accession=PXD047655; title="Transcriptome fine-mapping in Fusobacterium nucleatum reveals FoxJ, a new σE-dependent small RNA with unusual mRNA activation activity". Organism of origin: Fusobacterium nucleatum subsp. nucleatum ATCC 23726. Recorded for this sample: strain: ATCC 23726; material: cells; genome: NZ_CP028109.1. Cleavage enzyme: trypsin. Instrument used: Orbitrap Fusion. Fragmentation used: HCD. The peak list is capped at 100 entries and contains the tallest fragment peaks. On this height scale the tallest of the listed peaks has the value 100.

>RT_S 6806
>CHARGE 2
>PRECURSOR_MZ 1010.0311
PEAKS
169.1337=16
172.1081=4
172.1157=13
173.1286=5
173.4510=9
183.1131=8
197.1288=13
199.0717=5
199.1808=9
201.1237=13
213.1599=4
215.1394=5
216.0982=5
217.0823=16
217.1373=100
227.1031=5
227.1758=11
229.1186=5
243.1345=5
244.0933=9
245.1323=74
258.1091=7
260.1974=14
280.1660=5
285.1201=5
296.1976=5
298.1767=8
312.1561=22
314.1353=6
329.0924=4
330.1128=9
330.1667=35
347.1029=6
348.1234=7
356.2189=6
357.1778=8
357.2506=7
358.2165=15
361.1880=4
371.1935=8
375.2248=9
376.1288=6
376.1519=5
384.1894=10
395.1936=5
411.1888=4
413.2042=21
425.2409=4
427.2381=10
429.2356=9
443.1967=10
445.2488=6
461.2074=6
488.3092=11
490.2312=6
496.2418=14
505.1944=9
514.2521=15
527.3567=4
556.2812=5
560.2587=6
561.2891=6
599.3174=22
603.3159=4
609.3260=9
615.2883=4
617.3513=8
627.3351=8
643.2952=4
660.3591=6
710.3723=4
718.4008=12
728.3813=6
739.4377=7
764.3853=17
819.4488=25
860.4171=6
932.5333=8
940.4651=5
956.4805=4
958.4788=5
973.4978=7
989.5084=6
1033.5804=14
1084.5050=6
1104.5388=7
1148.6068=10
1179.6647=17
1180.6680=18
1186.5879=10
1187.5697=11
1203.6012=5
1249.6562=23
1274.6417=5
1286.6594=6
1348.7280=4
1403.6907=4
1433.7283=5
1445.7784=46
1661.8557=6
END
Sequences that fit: {"MILSEPVTDTITTELDLK": "99%"}
Modified residues: none
Chemical formula: C88H151N19O32S
Monoisotopic mass: 2018.0493 Da
Mass error: -0.8 ppm
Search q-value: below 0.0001
Protein: Phosphoribosylformylglycinamidine synthase (purL, D5RA32)
Neutral mass: 2018.048 Da
Ions assigned:
217.14  a2
245.13  b2
260.20  y2
280.17  int(PVT-H2O)
298.18  int(PVT)
312.16  int(LSE-H2O)
314.14  int(SEP)
330.17  int(LSE)
358.22  b3
375.22  y3
413.20  int(SEPV)
427.24  b4-H2O
445.25  b4
488.31  y4
514.25  int(PVTDT)
556.28  b5-H2O
617.35  y5
627.34  int(PVTDTI)
718.40  y6
819.45  y7
932.53  y8
1033.58  y9
1148.61  y10
1249.66  y11
1348.73  y12
1445.78  y13
1661.86  y15
Probably mixed in: NTC(cam)VLFGDGAAAAIVGEVEK, 2+, precursor 1011.01. Ions: b2 216.10, b3 376.13, y5 561.29, y6 660.36, y14 1286.66, y15 1433.73